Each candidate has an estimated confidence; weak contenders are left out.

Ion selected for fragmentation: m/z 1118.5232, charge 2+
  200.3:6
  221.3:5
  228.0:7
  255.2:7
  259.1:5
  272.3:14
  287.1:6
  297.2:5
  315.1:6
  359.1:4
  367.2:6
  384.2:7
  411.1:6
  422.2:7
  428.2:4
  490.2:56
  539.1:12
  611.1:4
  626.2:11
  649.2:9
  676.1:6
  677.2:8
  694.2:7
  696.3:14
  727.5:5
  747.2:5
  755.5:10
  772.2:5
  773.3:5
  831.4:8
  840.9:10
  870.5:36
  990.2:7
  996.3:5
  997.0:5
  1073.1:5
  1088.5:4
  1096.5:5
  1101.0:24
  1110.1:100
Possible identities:
  NIRLEEDFC[Carbamidomethyl]YAESGLYTR, 90%
Mods: carbamidomethylation on C9
Monoisotopic mass: 2235.0266 Da
Matched intensity: 23%
Backbone bonds with an ion: 6 of 17
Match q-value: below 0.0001
Protein: Pulcherriminic acid synthase (cypX, O34926)
Residues: 376-393
Measured neutral mass: 2235.032 Da
Residues the ladder does not order: N1-I2, L4-E5, F8-E12, S13-R18
Labelled peaks:
  200.3:6 unassigned
  221.3:5 unassigned
  228.0:7 b2
  255.2:7 unassigned
  259.1:5 y2-NH3
  272.3:14 unassigned
  287.1:6 unassigned
  297.2:5 unassigned
  315.1:6 unassigned
  359.1:4 unassigned
  367.2:6 b3-NH3
  384.2:7 b3
  411.1:6 unassigned
  422.2:7 y3-NH3
  428.2:4 unassigned
  490.2:56 unassigned
  539.1:12 unassigned
  611.1:4 unassigned
  626.2:11 b5
  649.2:9 unassigned
  676.1:6 unassigned
  677.2:8 unassigned
  694.2:7 unassigned
  696.3:14 y6
  727.5:5 a6
  747.2:5 unassigned
  755.5:10 b6
  772.2:5 unassigned
  773.3:5 unassigned
  831.4:8 unassigned
  840.9:10 unassigned
  870.5:36 b7
  990.2:7 unassigned
  996.3:5 unassigned
  997.0:5 unassigned
  1073.1:5 unassigned
  1088.5:4 unassigned
  1096.5:5 unassigned
  1101.0:24 unassigned
  1110.1:100 unassigned

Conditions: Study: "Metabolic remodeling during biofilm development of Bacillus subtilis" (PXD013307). Sample source (organism): Bacillus subtilis subsp. subtilis NCIB 3610 = ATCC 6051 = DSM 10. Recorded for this sample: strain: NCIB 3610; material: pellicle biofilm cells; time: 32 h. Digestion protease: trypsin. Fragmentation mode: HCD. The fragment scans are low resolution (about ±0.5 m/z).